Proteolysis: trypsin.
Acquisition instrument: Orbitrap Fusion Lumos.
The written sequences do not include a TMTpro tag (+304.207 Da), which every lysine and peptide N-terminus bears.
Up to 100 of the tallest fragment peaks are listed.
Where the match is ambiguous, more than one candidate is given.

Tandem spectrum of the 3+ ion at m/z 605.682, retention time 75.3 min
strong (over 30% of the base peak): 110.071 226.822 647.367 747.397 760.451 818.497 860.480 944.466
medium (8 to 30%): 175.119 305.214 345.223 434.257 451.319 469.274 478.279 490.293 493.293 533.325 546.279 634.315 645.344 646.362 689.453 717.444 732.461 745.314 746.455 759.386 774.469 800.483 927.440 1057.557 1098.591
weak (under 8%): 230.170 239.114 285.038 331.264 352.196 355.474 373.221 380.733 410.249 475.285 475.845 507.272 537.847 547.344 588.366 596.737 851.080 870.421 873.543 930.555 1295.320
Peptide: ELGITHIISSDLGR [confident]
Chemical formula: C73[13C]7H136N20[15N]2O25 | Share of listed intensity explained: 37% | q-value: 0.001 | Order taken from the database: G3-I4, S9-D11, L12-G13
Peak annotations: 110.071 (imm(H)) | 175.119 (y1) | 305.214 (tag ion) | 345.223 (y3) | 352.196 (internal-ITH) | 434.257 (b1) | 469.274 (b6-H2O²⁺) | 478.279 (b6²⁺) | 547.344 (b2) | 634.315 (y6) | 689.453 (a4) | 717.444 (b4) | 747.397 (y7) | 800.483 (b5-H2O) | 818.497 (b5) | 860.480 (y8) | 1098.591 (y10)